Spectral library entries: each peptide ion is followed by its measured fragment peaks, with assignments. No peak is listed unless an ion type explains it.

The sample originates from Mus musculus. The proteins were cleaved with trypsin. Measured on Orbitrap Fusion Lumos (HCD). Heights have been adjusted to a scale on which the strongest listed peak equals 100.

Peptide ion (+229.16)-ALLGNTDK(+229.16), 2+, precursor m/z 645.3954
230.170[100] = whole tag
273.212[29] = a1
301.207[74] = b1
376.276[84] = y1
386.296[16] = a2
414.291[64] = b2
491.303[11] = y2
499.381[9] = a3
527.375[36] = b3
584.397[17] = b4
592.350[14] = y3
636.390[3] = prec-H2O²⁺
636.882[13] = prec-NH3²⁺
670.446[5] = a5
689.367[5] = y4-NH3
698.440[19] = b5
706.393[12] = y4
745.404[4] = y5-H2O
746.389[2] = y5-NH3
763.414[61] = y5
771.493[4] = a6
799.487[10] = b6
859.471[3] = y6-NH3
876.498[42] = y6
897.490[3] = b7-NH3
914.513[46] = b7
989.581[32] = y7
P(correct): 0.99